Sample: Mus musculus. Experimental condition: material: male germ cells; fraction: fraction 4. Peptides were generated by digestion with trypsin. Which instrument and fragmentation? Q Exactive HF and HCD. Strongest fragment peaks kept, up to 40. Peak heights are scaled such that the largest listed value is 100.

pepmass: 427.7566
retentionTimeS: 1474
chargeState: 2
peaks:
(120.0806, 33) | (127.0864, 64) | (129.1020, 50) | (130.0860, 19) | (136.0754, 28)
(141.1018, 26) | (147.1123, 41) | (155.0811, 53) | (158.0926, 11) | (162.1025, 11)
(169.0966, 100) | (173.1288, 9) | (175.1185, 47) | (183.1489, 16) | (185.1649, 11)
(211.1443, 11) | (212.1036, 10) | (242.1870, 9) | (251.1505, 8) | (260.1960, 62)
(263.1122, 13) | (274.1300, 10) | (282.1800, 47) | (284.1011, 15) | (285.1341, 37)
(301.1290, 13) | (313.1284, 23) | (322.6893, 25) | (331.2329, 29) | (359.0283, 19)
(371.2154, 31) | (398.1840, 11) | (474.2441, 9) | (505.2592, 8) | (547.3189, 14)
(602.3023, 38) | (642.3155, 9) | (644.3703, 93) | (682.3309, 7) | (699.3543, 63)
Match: IPPASTLR, 0.95
PTMs: none | Theoretical neutral mass: 853.5022 Da | Precursor error: -4.1 ppm | Matched intensity: 22% | Backbone bonds with an ion: 4 of 7 | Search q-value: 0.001 | Source protein: AT-rich interactive domain-containing protein 3B (Arid3b, Q9Z1N7) | Residues: 389-396 | Organism: Mus musculus | Measured neutral mass: 853.499 Da
Peak labels: y1 = 175.1185; y5 = 547.3189; y6 = 644.3703; y6++ = 322.6893; y7++ = 371.2154; b2 = 211.1443; y1-NH3 = 158.0926; a2 = 183.1489